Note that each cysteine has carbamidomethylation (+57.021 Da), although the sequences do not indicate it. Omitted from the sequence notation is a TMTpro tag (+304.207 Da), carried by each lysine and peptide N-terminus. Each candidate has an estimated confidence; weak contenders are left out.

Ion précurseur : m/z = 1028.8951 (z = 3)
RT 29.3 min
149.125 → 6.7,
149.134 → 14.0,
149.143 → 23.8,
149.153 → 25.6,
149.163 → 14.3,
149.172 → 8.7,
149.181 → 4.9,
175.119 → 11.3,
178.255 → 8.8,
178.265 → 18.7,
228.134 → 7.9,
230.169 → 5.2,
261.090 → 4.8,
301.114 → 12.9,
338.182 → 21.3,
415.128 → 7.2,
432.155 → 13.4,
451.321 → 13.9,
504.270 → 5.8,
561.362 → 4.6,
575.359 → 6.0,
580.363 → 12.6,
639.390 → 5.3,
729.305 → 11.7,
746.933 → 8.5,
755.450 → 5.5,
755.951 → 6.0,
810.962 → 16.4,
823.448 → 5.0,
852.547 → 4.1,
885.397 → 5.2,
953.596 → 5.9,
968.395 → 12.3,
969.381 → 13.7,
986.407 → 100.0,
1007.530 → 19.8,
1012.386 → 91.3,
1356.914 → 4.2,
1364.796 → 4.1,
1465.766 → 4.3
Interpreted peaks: 451.321 -> y1 | 504.270 -> y7^2 | 575.359 -> b5^2 | 580.363 -> y2 | 639.390 -> b6^2 | 746.933 -> b8^2 | 810.962 -> b9^2 | 823.448 -> y5 | 852.547 -> b2 | 953.596 -> b3 | 1007.530 -> y7 | 1364.796 -> b7
Proposed peptide: DKTPVQSQQPSATTPSGADEK
Certainty: 99%
Modifications: only the fixed ones
Monoisotopic mass: 3083.6557 Da
Precursor mass error: +2.5 ppm
Intensity explained: 19%
Bonds covered: 11 of 20
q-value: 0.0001
Protein: 26S proteasome non-ATPase regulatory subunit 2 (Psmd2, Q8VDM4)
Position in protein: 7-27

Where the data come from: The origin of the sample is Mus musculus. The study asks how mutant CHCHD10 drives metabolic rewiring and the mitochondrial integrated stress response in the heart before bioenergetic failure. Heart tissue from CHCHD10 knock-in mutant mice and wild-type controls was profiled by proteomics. Recorded for this sample: material: heart. Protease: trypsin. Recorded with HCD fragmentation (instrument: Orbitrap Fusion Lumos).